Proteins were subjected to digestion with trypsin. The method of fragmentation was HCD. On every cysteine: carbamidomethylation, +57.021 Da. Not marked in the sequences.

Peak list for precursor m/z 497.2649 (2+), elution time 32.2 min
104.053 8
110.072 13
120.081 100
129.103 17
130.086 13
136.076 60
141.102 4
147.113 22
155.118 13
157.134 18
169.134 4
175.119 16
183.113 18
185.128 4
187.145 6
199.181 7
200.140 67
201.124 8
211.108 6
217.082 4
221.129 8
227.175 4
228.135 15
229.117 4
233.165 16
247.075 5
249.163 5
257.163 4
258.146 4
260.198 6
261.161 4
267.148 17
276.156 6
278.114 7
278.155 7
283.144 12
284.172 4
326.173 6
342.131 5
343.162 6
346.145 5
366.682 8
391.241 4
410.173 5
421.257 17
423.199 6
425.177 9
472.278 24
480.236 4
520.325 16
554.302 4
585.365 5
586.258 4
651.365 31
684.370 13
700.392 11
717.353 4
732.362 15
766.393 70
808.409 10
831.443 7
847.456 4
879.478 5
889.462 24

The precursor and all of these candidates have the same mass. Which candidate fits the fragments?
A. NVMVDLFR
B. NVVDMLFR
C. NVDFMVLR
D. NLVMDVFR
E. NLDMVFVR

Result: E, NLDMVFVR. Number of matched b and y ions: 2 for A, 2 for B, 2 for C, 5 for D and 8 for E.

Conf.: 99%
Peak assignments: 104.053 (Imm-M); 120.081 (Imm-F); 175.119 (y1); 200.140 (a2); 201.124 (internal-LD-CO); 211.108 (b2-NH3); 228.135 (b2); 229.117 (internal-LD); 247.075 (internal-DM); 257.163 (y2-NH3); 343.162 (b3); 346.145 (internal-DMV); 421.257 (y3); 520.325 (y4); 651.365 (y5); 766.393 (y6); 879.478 (y7)